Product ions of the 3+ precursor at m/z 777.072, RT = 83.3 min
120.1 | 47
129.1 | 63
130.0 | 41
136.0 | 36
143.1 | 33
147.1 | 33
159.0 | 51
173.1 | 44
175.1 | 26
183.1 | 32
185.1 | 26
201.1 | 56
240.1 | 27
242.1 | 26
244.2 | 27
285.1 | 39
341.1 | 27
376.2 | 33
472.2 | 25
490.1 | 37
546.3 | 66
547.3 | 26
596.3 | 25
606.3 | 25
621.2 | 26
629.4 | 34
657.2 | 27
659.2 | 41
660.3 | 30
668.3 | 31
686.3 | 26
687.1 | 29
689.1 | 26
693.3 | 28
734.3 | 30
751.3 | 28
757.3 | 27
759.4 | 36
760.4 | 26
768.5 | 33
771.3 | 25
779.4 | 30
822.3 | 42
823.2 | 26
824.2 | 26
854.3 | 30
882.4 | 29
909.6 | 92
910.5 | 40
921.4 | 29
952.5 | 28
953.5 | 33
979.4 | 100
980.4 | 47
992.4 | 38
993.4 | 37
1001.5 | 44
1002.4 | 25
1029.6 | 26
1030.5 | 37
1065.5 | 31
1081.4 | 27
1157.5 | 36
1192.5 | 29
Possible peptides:
#1 (cam)-VKPDC(cam)VITLDDEDLIGIATGK 35%
#2 something unlisted 65%
Measured neutral mass: 2328.194 Da
Peaks accounted for: a1 or y1-H2O (129.1) | b2^2+ (143.1) | y1 (147.1) | b2 (285.1) | y4 (376.2) | y5-NH3 (472.2) | y6 (546.3) | y6 isotope (547.3) | b5 (657.2) | y7 (659.2) | parent-H2O^3+ (771.3) | b13^2+ (779.4) | b16^2+ (921.4) | b8-H2O (952.5)

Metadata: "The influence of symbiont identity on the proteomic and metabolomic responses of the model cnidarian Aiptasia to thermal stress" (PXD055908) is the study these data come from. Origin (species): Exaiptasia diaphana. Proteins were cut into peptides with trypsin. Instrument: Orbitrap Fusion Lumos; fragmentation: HCD. Fragment tolerance: 0.5 m/z.